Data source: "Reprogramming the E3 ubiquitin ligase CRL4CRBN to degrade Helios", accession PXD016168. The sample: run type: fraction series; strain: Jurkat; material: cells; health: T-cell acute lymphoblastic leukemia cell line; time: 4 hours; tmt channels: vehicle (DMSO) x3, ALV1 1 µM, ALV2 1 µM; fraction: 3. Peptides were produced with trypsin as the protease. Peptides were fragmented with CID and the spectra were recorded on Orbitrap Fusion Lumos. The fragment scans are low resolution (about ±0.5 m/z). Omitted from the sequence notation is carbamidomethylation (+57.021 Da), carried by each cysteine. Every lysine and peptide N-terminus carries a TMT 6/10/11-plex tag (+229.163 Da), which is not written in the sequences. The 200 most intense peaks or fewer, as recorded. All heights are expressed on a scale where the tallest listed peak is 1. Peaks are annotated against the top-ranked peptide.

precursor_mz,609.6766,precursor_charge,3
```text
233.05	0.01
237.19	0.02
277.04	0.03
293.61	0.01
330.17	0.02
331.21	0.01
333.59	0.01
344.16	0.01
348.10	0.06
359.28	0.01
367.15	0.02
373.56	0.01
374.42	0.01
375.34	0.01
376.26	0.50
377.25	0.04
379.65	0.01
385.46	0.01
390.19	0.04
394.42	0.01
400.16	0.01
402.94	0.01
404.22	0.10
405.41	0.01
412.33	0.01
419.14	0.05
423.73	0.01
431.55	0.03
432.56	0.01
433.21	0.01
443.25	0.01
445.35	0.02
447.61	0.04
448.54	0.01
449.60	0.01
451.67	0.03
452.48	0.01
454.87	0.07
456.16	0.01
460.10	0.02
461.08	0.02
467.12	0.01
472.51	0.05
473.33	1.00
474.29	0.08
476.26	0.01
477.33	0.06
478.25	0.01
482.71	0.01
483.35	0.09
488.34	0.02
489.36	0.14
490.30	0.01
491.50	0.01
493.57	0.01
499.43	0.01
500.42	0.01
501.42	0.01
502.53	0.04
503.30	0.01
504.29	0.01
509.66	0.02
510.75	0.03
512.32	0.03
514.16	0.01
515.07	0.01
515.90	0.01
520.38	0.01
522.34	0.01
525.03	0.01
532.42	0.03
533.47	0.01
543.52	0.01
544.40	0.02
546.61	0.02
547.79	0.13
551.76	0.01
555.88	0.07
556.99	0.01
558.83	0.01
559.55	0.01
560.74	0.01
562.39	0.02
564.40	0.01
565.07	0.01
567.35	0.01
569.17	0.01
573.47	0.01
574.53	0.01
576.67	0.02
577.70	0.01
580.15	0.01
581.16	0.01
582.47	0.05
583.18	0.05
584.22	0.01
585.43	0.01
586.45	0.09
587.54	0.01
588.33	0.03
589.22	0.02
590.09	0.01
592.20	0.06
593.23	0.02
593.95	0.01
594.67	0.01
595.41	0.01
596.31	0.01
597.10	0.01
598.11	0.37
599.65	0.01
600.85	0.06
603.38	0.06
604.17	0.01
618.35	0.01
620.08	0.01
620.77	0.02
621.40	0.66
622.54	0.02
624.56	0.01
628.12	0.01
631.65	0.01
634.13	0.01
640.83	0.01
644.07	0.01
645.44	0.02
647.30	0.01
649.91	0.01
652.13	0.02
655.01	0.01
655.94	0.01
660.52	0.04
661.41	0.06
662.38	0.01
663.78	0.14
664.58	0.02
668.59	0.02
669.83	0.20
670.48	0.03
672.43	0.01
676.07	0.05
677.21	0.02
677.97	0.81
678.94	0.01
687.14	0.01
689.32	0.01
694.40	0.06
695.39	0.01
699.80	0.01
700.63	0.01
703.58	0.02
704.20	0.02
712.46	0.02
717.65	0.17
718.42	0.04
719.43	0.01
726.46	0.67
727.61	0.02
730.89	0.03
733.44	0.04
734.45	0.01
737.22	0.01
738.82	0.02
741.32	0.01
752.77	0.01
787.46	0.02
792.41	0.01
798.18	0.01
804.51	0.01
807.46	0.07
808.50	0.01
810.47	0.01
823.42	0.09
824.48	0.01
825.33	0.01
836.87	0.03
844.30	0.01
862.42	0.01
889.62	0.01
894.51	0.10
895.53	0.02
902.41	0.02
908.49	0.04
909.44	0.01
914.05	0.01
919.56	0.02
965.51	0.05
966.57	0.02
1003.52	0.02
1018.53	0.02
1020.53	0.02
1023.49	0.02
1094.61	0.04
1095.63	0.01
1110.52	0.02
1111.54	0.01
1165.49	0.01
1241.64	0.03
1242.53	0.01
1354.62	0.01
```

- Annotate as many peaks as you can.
  y1 at 376.26, y1 M+1 at 377.25, y2 at 473.33, y2 M+1 at 474.29, b7++ at 483.35, b8++ at 547.79, y3 at 586.45, y3 M+1 at 587.54, b9++ at 621.40, b4 at 660.52, b10++ at 677.97, b11-H2O++ at 717.65, b11++ at 726.46, y4 at 733.44, y4 M+1 at 734.45, b5 at 823.42, b5 M+1 at 824.48, b6 at 894.51, b6 M+1 at 895.53, b7 at 965.51, b7 M+1 at 966.57, b8 at 1094.61, b8 M+1 at 1095.63, b9 at 1241.64, b9 M+1 at 1242.53

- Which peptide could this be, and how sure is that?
    SVMLYAAEM(ox)IPK	0.95

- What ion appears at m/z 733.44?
  That's y4 at m/z 733.44, in other words the last 4 residues (MIPK), charge 1+.